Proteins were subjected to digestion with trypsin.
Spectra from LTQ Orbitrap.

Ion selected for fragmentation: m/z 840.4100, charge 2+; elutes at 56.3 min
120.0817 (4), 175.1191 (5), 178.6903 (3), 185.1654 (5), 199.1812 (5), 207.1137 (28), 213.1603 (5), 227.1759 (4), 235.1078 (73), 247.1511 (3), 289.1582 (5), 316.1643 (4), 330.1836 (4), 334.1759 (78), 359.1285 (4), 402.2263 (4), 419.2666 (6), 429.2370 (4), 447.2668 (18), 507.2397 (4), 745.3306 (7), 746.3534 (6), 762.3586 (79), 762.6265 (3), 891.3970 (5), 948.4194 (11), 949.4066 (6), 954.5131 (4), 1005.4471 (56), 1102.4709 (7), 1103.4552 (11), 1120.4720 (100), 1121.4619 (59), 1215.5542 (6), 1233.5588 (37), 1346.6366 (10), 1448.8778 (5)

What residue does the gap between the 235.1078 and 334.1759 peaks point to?
Peak-to-peak difference 99.0681; matches valine (V), residue mass 99.0684.

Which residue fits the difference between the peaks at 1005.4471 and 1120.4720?
The gap equals 115.0249 and corresponds to asparagine (N) with deamidation, which has a residue mass of 115.0269.

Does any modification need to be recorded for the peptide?
Yes, the peptide has deamidation on N6 and carbamidomethylation on C14.

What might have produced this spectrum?
SFVLIN[+0.9840]GGEPGTTC[+57.0215]AR (near certain)

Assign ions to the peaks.
y(1) = 175.1191, y(4) = 507.2397, y(7) = 762.3586, y(8) = 891.3970, y(9) = 948.4194, y(10) = 1005.4471, y(11) = 1120.4720, y(12) = 1233.5588, y(13) = 1346.6366, b(2) = 235.1078, b(3) = 334.1759, b(4) = 447.2668, y(7)-NH3 = 745.3306, y(11)-H2O = 1102.4709, y(11)-NH3 = 1103.4552, y(12)-H2O = 1215.5542, b(3)-H2O = 316.1643, a(2) = 207.1137, a(4) = 419.2666, int VL-CO = 185.1654, int LI-CO = 199.1812, int VL = 213.1603, int LI = 227.1759, imm F = 120.0817

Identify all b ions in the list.
b2, b3 and b4.

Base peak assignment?
That's y(11) at m/z 1120.4720, in other words the last 11 residues (NGGEPGTTCAR), charge 1+.

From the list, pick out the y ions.
y1, y4, y7, y8, y9, y10, y11, y12 and y13.